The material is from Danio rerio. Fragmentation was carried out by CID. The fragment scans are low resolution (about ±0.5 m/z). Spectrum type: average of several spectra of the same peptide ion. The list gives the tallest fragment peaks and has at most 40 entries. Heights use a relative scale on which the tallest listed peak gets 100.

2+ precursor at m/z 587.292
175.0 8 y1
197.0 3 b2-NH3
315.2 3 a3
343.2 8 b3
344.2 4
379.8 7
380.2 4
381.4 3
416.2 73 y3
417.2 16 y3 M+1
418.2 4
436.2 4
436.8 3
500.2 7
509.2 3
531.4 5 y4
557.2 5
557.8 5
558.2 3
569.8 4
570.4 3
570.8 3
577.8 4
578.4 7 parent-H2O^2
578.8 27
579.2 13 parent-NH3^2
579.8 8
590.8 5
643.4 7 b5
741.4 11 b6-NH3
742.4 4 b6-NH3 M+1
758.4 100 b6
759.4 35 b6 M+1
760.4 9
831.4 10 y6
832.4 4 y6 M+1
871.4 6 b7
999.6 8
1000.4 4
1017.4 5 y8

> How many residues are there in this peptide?
9 amino acid residues.

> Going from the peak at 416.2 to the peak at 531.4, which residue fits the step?
Observed 115.2, residue mass 115.0, matched to aspartate (D).

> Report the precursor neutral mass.
The calculation (m/z − 1.00728) × 2 returns 1172.569 Da.

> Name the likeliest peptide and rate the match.
RGEYHDIQR
Estimated confidence: 99%

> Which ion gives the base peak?
The annotation at m/z 758.4 is b6, which stands for the first 6 residues (RGEYHD), charge 1+.

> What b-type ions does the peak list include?
b3, b5, b6 and b7.